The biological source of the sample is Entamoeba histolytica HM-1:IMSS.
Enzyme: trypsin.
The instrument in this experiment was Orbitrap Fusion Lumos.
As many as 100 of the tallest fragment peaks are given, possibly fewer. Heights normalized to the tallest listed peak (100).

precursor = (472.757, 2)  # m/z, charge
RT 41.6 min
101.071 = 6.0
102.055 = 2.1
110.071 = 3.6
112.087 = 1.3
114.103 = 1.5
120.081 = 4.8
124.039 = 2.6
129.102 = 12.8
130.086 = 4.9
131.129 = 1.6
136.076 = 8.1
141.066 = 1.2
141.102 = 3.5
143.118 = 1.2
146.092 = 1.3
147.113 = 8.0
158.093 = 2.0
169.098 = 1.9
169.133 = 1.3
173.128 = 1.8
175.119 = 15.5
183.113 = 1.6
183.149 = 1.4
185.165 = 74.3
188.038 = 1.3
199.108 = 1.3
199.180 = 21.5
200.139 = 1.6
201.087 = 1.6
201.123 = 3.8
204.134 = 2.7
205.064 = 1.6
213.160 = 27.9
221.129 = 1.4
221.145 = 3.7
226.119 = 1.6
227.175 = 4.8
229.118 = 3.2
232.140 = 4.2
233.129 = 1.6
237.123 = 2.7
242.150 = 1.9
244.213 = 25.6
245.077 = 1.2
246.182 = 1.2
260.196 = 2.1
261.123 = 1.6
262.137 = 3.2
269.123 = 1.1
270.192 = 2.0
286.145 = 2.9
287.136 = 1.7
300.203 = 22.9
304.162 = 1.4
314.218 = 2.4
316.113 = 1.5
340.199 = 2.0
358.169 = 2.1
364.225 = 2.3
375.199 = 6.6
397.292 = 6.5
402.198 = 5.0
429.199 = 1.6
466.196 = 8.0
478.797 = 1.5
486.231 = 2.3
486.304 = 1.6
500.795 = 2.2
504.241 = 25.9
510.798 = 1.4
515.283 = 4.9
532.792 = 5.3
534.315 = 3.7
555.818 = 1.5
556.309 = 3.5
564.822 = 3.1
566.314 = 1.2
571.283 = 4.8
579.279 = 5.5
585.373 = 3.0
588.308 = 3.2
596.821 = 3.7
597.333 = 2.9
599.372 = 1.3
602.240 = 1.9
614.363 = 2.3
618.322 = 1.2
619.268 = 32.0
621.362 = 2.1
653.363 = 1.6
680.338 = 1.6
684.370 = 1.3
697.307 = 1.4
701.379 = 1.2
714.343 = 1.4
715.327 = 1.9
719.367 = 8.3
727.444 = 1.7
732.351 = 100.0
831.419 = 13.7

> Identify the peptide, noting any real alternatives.
LVLDEAER - 0.99

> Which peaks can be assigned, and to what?
imm(E) 102.055 | imm(R-NH3) 112.087 | y1-NH3 158.093 | y1 175.119 | a2 185.165 | internal EA 201.087 | internal LD-CO 201.123 | b2 213.160 | internal LD 229.118 | internal DE 245.077 | y2-NH3 287.136 | y2 304.162 | internal DEA 316.113 | y3-NH3 358.169 | y3 375.199 | internal LDEA 429.199 | y4-H2O 486.231 | y4 504.241 | y5-NH3 602.240 | y5 619.268 | y6-H2O 714.343 | y6-NH3 715.327 | y6 732.351 | y7 831.419

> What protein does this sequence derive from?
T-complex protein 1 subunit delta (EHI_114120, C4M419), residues 390 to 397; it is shared, with other genes numbering 1.